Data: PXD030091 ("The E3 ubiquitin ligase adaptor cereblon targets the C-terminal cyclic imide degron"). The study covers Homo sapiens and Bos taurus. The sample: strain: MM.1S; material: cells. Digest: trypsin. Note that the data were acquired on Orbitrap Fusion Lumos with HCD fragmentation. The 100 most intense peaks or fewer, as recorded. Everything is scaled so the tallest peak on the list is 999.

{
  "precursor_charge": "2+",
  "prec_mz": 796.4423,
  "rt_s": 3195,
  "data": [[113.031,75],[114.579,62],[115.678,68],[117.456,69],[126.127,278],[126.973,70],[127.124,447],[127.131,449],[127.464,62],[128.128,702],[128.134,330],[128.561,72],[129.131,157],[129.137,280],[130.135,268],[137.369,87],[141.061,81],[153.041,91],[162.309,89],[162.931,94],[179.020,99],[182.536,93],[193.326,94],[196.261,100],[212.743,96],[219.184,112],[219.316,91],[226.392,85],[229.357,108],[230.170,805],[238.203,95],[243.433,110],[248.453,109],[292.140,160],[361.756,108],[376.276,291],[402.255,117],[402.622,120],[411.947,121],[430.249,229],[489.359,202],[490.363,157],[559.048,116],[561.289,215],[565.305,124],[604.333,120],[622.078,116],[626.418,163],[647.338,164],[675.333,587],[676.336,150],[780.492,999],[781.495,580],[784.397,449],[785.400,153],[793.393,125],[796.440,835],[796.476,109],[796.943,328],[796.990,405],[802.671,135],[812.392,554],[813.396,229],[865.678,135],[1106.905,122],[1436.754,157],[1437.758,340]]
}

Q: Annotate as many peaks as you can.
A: 376.276 = y1, 489.359 = y2, 626.418 = y3, 780.492 = y5, 430.249 = b2, 561.289 = b3, 675.333 = b4, 812.392 = b5, 402.255 = a2, 647.338 = a4, 784.397 = a5, 796.440 = prec^2, 292.140 = int HPG, 230.170 = whole tag, 126.127 = tag reporter, 127.124 = tag reporter, 127.131 = tag reporter, 128.128 = tag reporter, 128.134 = tag reporter, 129.131 = tag reporter, 129.137 = tag reporter, 130.135 = tag reporter, 676.336 = b4 iso1, 781.495 = y5 iso1, 785.400 = a5 iso1, 796.943 = prec^2 iso1, 813.396 = b5 iso1

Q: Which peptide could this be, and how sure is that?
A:
- (tmt)-EAMNHPGHLK(tmt) (confidence 99%)

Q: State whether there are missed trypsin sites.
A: No.

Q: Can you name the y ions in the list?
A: y1, y2, y3 and y5.